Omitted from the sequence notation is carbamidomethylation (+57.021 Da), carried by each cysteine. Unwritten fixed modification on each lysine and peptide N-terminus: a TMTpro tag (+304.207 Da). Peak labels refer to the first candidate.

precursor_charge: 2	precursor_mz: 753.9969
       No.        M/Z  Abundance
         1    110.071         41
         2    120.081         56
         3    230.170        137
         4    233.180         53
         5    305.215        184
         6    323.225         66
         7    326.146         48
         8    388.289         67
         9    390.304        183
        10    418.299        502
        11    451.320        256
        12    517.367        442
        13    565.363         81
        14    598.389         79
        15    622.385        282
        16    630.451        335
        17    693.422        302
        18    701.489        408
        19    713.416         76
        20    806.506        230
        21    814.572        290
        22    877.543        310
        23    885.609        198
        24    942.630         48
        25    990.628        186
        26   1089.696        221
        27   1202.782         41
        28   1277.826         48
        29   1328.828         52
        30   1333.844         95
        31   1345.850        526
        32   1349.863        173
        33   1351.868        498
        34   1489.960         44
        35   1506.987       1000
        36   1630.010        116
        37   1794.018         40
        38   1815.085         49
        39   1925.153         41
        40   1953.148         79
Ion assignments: 305.215 whole tag, 390.304 a1, 418.299 b1, 451.320 y1, 517.367 b2, 565.363 y2, 622.385 y3, 630.451 b3, 693.422 y4, 701.489 b4, 806.506 y5, 814.572 b5, 877.543 y6, 885.609 b6, 942.630 b7, 990.628 y7, 1089.696 y8, 1506.987 precursor
Likeliest peptide: IVIALAGNK (99%)
PTMs: only the fixed ones
Molecular formula: C57[13C]14H125N13[15N]4O17
Monoisotopic mass: 1505.9790 Da
Error: +0.1 ppm
Matched intensity: 69%
Observed mass: 1505.979 Da
Order not fixed by the main ion series: none

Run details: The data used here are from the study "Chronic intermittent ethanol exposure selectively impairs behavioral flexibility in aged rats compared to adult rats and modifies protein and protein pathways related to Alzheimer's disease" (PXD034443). Sample from Rattus norvegicus. Conditions of this sample: material: hippocampus; time: young adult (8 weeks old at start); tmt mix: ethanol gavage and water gavage rats; fraction: 3. The proteins were cleaved with trypsin. The mass spectrometer used for acquisition was Q Exactive HF.